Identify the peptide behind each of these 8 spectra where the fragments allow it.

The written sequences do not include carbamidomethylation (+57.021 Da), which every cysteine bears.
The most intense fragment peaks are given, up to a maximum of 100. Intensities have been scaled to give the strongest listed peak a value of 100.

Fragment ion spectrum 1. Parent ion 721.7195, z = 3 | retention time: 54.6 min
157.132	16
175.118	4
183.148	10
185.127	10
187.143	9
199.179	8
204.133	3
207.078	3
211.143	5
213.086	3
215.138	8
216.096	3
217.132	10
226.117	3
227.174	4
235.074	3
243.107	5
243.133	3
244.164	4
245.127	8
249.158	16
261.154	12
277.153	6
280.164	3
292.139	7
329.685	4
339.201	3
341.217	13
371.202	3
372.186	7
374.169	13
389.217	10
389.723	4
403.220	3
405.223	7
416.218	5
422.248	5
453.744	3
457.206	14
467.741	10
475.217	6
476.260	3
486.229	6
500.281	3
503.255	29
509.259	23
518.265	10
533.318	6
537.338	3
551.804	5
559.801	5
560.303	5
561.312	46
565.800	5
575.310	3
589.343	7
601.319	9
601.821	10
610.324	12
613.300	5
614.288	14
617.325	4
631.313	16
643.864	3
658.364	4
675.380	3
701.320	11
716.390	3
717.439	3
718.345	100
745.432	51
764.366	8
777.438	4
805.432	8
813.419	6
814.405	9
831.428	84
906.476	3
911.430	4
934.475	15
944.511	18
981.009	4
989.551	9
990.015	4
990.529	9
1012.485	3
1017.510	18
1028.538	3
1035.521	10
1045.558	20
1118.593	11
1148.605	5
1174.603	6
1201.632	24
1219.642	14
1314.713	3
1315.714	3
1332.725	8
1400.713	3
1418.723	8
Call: ALPGHLK[+27.9949]PFETLLSQNQGGK (fairly confident)
Peak labels: 718.345 -> y7, 831.428 -> y8, 745.432 -> b7, 561.312 -> internal PGHLK[+27.9949], 503.255 -> y5, 1201.632 -> b11-H2O, 1045.558 -> y10, 944.511 -> y9, 157.132 -> a2, 631.313 -> y6, 1219.642 -> b11, 614.288 -> y6-NH3, 374.169 -> internal PFE, 261.154 -> y3, 610.324 -> b11++, 1118.593 -> b10, 701.320 -> y7-NH3, 389.217 -> y4, 183.148 -> internal LP-CO, 185.127 -> b2, 217.132 -> internal PF-CO, 601.821 -> b11-H2O++ isotope, 601.319 -> b11-H2O++, 814.405 -> y8-NH3, 187.143 -> internal TL-CO, 989.551 -> b9, 1418.723 -> y13, 215.138 -> internal TL, 199.179 -> internal LL-CO, 245.127 -> internal PF, 1332.725 -> b12, 372.186 -> y4-NH3, 589.343 -> b6, 292.139 -> internal PGH, 405.223 -> internal LPGH, 475.217 -> internal PFET, 813.419 -> y8-H2O, 486.229 -> y5-NH3, 1174.603 -> y11, 560.303 -> b10++ isotope, 211.143 -> internal LP, 243.107 -> internal QN, 559.801 -> b10++, 416.218 -> y8++, 990.015 -> y18++, 227.174 -> internal LL, 658.364 -> internal PGHLK[+27.9949]P, 981.009 -> y18-H2O++, 1028.538 -> y10-NH3, 1315.714 -> b12-H2O isotope, 216.096 -> internal SQ, 717.439 -> a7, 476.260 -> b5, 204.133 -> y2, 1314.713 -> b12-H2O, 1400.713 -> y13-H2O, 371.202 -> y4-H2O, 339.201 -> b4

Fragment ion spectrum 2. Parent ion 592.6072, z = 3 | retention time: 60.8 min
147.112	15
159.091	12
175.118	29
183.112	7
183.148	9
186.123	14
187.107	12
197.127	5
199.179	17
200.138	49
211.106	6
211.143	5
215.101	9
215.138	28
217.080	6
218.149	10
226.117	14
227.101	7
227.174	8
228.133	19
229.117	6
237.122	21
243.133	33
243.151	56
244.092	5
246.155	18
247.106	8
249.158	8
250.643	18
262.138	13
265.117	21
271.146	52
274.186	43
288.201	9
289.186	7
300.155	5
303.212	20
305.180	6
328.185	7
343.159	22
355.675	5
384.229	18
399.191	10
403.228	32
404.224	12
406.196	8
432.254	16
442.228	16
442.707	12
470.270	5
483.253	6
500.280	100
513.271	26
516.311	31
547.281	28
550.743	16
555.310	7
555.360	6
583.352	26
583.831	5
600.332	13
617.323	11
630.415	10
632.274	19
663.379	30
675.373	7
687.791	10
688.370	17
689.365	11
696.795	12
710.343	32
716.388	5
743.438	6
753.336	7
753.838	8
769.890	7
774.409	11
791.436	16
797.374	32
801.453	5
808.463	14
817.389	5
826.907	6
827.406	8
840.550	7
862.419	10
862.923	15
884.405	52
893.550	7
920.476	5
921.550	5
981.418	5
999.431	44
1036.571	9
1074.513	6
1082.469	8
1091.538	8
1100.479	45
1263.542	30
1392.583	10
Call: [+26.0157]-MLLEYTDSSYDEKR (fairly confident)
Peak labels: 243.151 -> a2, 271.146 -> b2, 884.405 -> y7, 1100.479 -> y9, 999.431 -> y8, 797.374 -> y6, 710.343 -> y5, 1263.542 -> y10, 175.118 -> y1, 547.281 -> y4, 513.271 -> b4, 303.212 -> y2, 632.274 -> y10++, 384.229 -> b3, 432.254 -> y3, 550.743 -> y9++, 696.795 -> y11++, 442.707 -> y7++, 687.791 -> y11-H2O++, 1392.583 -> y11, 399.191 -> y6++, 753.838 -> y12++ isotope, 1082.469 -> y9-H2O, 406.196 -> internal LEY, 753.336 -> y12++, 981.418 -> y8-H2O, 355.675 -> y5++

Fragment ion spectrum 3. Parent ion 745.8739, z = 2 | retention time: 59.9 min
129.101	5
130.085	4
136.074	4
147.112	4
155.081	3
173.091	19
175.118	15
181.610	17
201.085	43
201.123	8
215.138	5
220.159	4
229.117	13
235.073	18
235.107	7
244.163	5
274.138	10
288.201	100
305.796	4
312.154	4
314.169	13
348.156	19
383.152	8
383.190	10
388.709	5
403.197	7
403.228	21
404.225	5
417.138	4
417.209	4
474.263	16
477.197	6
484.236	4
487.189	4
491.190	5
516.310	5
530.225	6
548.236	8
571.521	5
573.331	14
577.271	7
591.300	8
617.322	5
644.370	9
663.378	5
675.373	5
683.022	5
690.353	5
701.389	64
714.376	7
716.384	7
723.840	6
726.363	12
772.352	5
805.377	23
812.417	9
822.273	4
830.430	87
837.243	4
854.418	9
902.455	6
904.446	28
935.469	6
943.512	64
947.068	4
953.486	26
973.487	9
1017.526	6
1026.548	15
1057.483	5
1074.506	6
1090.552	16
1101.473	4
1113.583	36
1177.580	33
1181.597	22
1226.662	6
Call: AEISM[+15.9949]LEGAGLDIR (leaning)
Peak labels: 288.201 -> y2, 830.430 -> y8, 943.512 -> y9, 701.389 -> y7, 201.085 -> b2, 1113.583 -> y11-CH4SO, 1177.580 -> y11, 403.228 -> y3, 348.156 -> internal ISM[+15.9949], 173.091 -> a2, 235.073 -> internal SM[+15.9949], 1090.552 -> y10, 175.118 -> y1, 1026.548 -> y10-CH4SO, 573.331 -> y5, 314.169 -> b3, 229.117 -> internal LD, 726.363 -> b7-CH4SO, 383.190 -> b4-H2O, 812.417 -> y8-H2O, 644.370 -> y6, 854.418 -> b9-CH4SO, 201.123 -> internal IS, 548.236 -> b5, 1226.662 -> y12-CH4SO, 530.225 -> b5-H2O, 477.197 -> internal EISM[+15.9949], 516.310 -> y4, 772.352 -> b7-H2O, 484.236 -> b5-CH4SO

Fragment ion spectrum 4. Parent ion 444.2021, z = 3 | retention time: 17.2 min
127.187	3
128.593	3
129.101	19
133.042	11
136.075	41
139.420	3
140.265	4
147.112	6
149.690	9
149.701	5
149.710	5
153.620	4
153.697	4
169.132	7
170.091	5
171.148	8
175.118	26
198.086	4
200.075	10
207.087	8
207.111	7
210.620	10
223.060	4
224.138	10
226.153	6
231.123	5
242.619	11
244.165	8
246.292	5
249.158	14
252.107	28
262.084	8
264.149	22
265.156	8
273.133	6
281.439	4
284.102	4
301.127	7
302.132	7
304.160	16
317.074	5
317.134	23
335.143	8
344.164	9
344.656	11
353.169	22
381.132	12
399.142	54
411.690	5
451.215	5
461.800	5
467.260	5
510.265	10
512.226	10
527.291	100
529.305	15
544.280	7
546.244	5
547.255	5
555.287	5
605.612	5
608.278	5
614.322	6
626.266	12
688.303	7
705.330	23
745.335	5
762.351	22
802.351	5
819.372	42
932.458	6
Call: HNM[+15.9949]LGGCP[+15.9949]KER (leaning)
Peak labels: 527.291 -> y4-H2O, 399.142 -> b3, 819.372 -> y7, 252.107 -> b2, 175.118 -> y1, 705.330 -> y5, 762.351 -> y6, 353.169 -> y5++, 264.149 -> y4-H2O++, 304.160 -> y2, 381.132 -> b3-H2O, 626.266 -> b6, 133.042 -> immonium C(cam), 344.656 -> y5-NH3++, 512.226 -> b4, 200.075 -> b3++, 344.164 -> y5-H2O++, 335.143 -> b3-CH4SO, 262.084 -> internal NM[+15.9949], 688.303 -> y5-NH3, 932.458 -> y8, 802.351 -> y7-NH3

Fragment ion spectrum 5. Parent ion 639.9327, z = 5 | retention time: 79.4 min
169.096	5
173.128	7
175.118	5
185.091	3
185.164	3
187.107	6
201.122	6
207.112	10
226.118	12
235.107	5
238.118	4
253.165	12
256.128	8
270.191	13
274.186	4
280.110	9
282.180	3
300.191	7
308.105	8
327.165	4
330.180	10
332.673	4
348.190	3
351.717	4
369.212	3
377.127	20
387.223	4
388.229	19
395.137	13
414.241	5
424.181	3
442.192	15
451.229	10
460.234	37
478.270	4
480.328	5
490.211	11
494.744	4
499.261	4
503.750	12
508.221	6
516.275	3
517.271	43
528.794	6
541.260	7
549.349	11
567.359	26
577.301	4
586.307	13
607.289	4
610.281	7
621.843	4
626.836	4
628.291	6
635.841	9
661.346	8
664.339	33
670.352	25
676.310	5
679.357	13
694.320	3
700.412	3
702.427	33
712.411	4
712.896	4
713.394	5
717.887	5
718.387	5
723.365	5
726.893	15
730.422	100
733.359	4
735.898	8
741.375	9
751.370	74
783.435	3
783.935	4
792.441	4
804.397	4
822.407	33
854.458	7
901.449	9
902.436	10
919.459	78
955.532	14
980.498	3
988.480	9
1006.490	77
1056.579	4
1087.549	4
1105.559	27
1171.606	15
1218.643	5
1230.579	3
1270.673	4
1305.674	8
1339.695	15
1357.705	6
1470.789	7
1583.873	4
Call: LRPLSYPQTDVSLICFSLVSPASFENVR (leaning)
Peak labels: 730.422 -> b6, 919.459 -> y8, 1006.490 -> y9, 751.370 -> y6, 517.271 -> y4, 460.234 -> y8++, 664.339 -> y5, 702.427 -> a6, 822.407 -> y7, 1105.559 -> y10, 567.359 -> b5, 670.352 -> b12-H2O++, 377.127 -> internal CFS-H2O, 388.229 -> y3, 726.893 -> b13-H2O++, 442.192 -> internal PQTD, 1339.695 -> b12-H2O, 1171.606 -> b10, 955.532 -> b8, 679.357 -> b12++, 270.191 -> b2, 586.307 -> b10++, 395.137 -> internal CFS, 503.750 -> y9++, 226.118 -> internal PQ, 253.165 -> b2-NH3, 549.349 -> b5-H2O, 451.229 -> y8-H2O++, 330.180 -> internal FSL-H2O, 207.112 -> internal FS-CO, 902.436 -> y8-NH3, 901.449 -> y8-H2O, 988.480 -> y9-H2O, 280.110 -> internal CF-CO, 635.841 -> b11++, 1305.674 -> y12, 308.105 -> internal CF, 256.128 -> internal SPA, 735.898 -> b13++, 541.260 -> internal PQTDV, 1470.789 -> b13, 173.128 -> internal LS-CO, 300.191 -> internal VSL, 628.291 -> internal PQTDVS, 201.122 -> internal LS, 1357.705 -> b12, 508.221 -> internal ICFS, 187.107 -> internal VS, 528.794 -> b9++, 480.328 -> b4, 1218.643 -> y11, 169.096 -> internal PA, 414.241 -> b7++, 235.107 -> internal FS, 175.118 -> y1, 713.394 -> b6-NH3, 1270.673 -> b11, 712.411 -> b6-H2O, 804.397 -> y7-H2O, 1056.579 -> b9, 478.270 -> b8++, 1583.873 -> b14, 332.673 -> y5++, 733.359 -> y6-H2O, 577.301 -> b10-H2O++, 327.165 -> internal PQT, 792.441 -> b14++, 494.744 -> y9-H2O++, 238.118 -> internal SPA-H2O, 626.836 -> b11-H2O++, 274.186 -> y2, 499.261 -> y4-H2O, 387.223 -> internal SLVS, 1087.549 -> y10-H2O, 783.935 -> b14-H2O++ isotope, 185.091 -> internal SP, 783.435 -> b14-H2O++, 980.498 -> b17-H2O++, 348.190 -> internal FSL, 282.180 -> internal VSL-H2O

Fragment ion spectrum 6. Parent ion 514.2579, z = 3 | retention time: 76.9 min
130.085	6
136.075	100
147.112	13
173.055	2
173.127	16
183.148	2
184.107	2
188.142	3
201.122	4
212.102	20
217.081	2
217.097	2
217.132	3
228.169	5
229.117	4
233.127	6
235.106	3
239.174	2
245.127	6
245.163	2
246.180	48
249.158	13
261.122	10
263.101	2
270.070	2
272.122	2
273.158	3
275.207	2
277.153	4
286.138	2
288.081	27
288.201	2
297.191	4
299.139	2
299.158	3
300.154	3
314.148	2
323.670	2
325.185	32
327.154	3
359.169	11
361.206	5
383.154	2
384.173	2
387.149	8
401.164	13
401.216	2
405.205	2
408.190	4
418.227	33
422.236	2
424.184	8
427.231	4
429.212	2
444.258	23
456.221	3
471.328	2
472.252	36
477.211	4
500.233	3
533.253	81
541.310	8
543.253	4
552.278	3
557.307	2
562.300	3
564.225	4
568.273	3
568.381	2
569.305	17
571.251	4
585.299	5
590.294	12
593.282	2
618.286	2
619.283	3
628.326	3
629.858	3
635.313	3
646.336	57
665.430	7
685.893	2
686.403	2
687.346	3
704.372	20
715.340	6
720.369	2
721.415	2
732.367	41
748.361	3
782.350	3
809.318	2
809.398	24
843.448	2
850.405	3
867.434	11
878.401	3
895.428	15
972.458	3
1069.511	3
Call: FPNLPYYIDGDVK (confident)
Peak labels: 136.075 -> immonium Y, 533.253 -> y5, 646.336 -> y6, 246.180 -> y2, 732.367 -> b6, 472.252 -> b4, 418.227 -> y4, 325.185 -> internal PNL, 288.081 -> internal DGD, 809.398 -> y7, 444.258 -> a4, 704.372 -> a6, 212.102 -> internal PN, 569.305 -> b5, 895.428 -> b7, 249.158 -> internal YI-CO, 401.164 -> internal IDGD, 147.112 -> y1, 359.169 -> b3, 867.434 -> a7, 261.122 -> internal PY, 541.310 -> a5, 387.149 -> internal DGDV, 424.184 -> internal PYY, 715.340 -> b6-NH3, 233.127 -> internal PY-CO, 130.085 -> y1-NH3, 245.127 -> b2, 228.169 -> y2-H2O, 585.299 -> internal PNLPY, 361.206 -> y3, 201.122 -> internal ID-CO, 229.117 -> internal ID, 277.153 -> internal YI, 878.401 -> b7-NH3, 628.326 -> y6-H2O, 552.278 -> b5-NH3, 748.361 -> internal PNLPYY, 972.458 -> y8, 1069.511 -> y9, 217.132 -> a2, 173.055 -> internal DG, 272.122 -> internal GDV, 184.107 -> internal PN-CO, 422.236 -> internal PNLP, 405.205 -> y7++, 323.670 -> y6++, 286.138 -> internal IDG

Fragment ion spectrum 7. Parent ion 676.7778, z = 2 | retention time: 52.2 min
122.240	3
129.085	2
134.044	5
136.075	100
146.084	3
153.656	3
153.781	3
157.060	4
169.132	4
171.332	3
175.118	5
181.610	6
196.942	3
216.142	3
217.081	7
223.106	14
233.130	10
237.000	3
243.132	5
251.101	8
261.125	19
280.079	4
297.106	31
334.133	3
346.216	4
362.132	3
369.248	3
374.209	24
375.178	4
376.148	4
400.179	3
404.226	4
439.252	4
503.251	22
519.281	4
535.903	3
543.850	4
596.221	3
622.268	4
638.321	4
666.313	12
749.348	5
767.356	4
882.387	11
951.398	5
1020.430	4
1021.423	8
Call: M[+15.9949]LLEYTDSSYD (confident)
Peak labels: 136.075 -> immonium Y, 297.106 -> y2, 374.209 -> b3, 503.251 -> b4, 261.125 -> b2, 223.106 -> internal SY-CO, 666.313 -> b5, 882.387 -> b7, 233.130 -> a2, 251.101 -> internal SY, 217.081 -> internal TD, 243.132 -> internal LE, 749.348 -> b6-H2O, 134.044 -> y1, 767.356 -> b6, 439.252 -> b4-CH4SO, 638.321 -> a5, 519.281 -> internal LLEY, 346.216 -> a3

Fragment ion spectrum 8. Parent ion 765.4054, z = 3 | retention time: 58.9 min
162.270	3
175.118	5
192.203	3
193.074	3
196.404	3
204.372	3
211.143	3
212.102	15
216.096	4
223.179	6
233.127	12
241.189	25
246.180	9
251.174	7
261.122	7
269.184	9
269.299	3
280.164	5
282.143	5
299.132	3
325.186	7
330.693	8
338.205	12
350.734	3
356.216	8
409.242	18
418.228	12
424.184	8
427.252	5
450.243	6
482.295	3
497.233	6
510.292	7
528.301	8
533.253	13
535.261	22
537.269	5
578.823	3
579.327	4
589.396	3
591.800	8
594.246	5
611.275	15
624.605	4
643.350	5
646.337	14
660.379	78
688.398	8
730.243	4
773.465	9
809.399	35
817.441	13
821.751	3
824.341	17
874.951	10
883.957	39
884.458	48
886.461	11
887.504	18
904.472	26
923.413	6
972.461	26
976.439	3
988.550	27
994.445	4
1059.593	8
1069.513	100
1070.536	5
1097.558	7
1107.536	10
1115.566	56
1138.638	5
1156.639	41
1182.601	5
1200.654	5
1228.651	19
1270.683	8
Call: [+42.0106]-LLSATPPSSQNPATNIPLQFR (fairly confident)
Peak labels: 660.379 -> y5, 884.458 -> y16++ isotope, 1156.639 -> y10, 883.957 -> y16++, 988.550 -> y8, 241.189 -> a2, 409.242 -> b4-H2O, 887.504 -> y7, 611.275 -> internal PPSSQN, 338.205 -> b3-H2O, 874.951 -> y16-H2O++, 773.465 -> y6, 269.184 -> b2, 528.301 -> b5, 330.693 -> y5++, 1270.683 -> y11, 1059.593 -> y9, 356.216 -> b3, 325.186 -> internal NIP, 251.174 -> b2-H2O, 510.292 -> b5-H2O, 450.243 -> y3, 497.233 -> internal PPSSQ, 1138.638 -> y10-H2O, 427.252 -> b4, 282.143 -> internal PPS, 643.350 -> y5-NH3, 175.118 -> y1, 579.327 -> y10++ isotope, 578.823 -> y10++

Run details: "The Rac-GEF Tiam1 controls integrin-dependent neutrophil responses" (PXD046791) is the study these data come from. The sample under study is from Mus musculus. The study asks how the Rac-GEF Tiam1 controls neutrophil adhesion, migration and effector responses. Proteins binding nucleotide-free GST-Rac1-G15A were pulled down from fMLP-stimulated wild type and Tiam1 knockout mouse neutrophils and identified by mass spectrometry. Sample conditions: material: neutrophils; treatment: fMLP; bait GST-Rac1-G15A; extract: GST-Rac1-G15A pull-down, high-pH reversed-phase fractions. Protease for the digest: trypsin. Fragmentation was carried out by HCD, with Orbitrap Fusion Lumos as the instrument.